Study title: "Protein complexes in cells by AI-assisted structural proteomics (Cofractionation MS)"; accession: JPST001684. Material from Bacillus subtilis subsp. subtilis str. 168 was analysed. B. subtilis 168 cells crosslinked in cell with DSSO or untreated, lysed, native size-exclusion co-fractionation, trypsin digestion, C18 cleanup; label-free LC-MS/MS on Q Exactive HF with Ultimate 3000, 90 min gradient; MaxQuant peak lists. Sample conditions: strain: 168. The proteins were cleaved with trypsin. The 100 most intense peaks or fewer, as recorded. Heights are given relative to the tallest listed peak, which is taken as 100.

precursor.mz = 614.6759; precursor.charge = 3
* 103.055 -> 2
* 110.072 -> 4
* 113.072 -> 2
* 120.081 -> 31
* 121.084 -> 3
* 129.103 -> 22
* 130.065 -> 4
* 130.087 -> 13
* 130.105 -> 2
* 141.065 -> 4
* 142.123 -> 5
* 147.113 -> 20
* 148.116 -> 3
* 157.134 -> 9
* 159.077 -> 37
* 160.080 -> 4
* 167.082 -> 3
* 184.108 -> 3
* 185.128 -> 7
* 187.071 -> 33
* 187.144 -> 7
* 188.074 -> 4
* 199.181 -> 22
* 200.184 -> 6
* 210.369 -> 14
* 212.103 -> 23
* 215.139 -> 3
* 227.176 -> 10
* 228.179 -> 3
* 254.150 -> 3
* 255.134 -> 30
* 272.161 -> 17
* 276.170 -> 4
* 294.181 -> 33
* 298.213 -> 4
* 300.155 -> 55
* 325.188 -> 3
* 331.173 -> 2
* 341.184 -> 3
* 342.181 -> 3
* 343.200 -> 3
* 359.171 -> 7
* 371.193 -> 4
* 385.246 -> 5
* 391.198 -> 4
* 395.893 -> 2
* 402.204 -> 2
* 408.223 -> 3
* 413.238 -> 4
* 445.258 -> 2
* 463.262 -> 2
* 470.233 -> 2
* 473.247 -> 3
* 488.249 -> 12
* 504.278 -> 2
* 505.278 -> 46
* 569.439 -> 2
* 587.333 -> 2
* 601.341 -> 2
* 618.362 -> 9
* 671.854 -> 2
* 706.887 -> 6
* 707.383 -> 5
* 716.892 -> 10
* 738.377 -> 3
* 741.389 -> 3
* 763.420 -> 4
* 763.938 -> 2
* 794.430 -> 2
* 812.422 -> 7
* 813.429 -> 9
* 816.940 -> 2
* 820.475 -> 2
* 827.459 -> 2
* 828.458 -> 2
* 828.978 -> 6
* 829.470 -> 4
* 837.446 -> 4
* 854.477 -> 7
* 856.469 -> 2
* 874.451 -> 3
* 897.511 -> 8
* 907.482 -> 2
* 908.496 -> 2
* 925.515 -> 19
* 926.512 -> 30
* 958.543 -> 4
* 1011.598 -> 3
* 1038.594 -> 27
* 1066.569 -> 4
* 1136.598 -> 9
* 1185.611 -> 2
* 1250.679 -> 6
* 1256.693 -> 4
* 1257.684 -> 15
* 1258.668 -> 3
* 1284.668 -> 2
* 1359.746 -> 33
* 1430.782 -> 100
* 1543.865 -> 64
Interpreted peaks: immonium F 120.081, immonium F isotope 121.084, y1-H2O 129.103, y1-NH3 130.087, y1-H2O isotope 130.105, y1 147.113, y1 isotope 148.116, a2 159.077, a2 isotope 160.080, b2 187.071, b2 isotope 188.074, a3 272.161, y2-H2O 276.170, y2 294.181, internal AII 298.213, b3 300.155, internal LPN 325.188, internal IATG 343.200, internal PNF 359.171, a4 385.246, y3-NH3 391.198, y3 408.223, b4 413.238, y4-NH3 488.249, y4 505.278, y5 618.362, y13-NH3++ 706.887, y13-NH3++ isotope 707.383, y14-NH3++ 763.420, y11 1257.684
Suggested sequence: N[Deamidated]AIIATGSRPIELPNFK (probable, 90%)
Modified residues: deamidation on N1
Theoretical neutral mass: 1841.0047 Da
Precursor mass error: +0.6 ppm
Explained intensity: 41%
Precursor neutral mass: 1841.006 Da